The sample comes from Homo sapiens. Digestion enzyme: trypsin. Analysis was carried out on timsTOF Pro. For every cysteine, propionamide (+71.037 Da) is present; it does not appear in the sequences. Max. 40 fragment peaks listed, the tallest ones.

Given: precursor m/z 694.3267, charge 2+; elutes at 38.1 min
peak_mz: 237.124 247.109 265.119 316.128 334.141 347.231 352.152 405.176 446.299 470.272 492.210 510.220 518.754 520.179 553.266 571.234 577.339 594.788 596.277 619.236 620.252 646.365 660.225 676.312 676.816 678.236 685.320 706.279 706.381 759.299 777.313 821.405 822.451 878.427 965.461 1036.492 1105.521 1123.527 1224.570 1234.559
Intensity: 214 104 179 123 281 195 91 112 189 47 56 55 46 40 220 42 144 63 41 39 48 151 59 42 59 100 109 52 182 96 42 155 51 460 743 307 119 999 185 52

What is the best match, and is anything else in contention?
YTSASGDEMVSLK
Confidence in the match: almost certain, 99%
Other candidates: n/a

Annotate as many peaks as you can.
y(11)+ at 1123.527; y(9)+ at 965.461; y(8)+ at 878.427; y(10)+ at 1036.492; b(3)-H2O+ at 334.141; y(11)-H2O++ at 553.266; a(2)+ at 237.124; y(3)+ at 347.231; y(4)+ at 446.299; y(12)+ at 1224.570; y(6)+ at 706.381; b(2)+ at 265.119; y(7)+ at 821.405; y(5)+ at 577.339; y(11)-H2O+ at 1105.521; b(4)-H2O+ at 405.176; parent-H2O++ at 685.320; b(2)-H2O+ at 247.109; b(3)+ at 352.152; b(5)-H2O+ at 492.210; b(5)+ at 510.220; y(10)++ at 518.754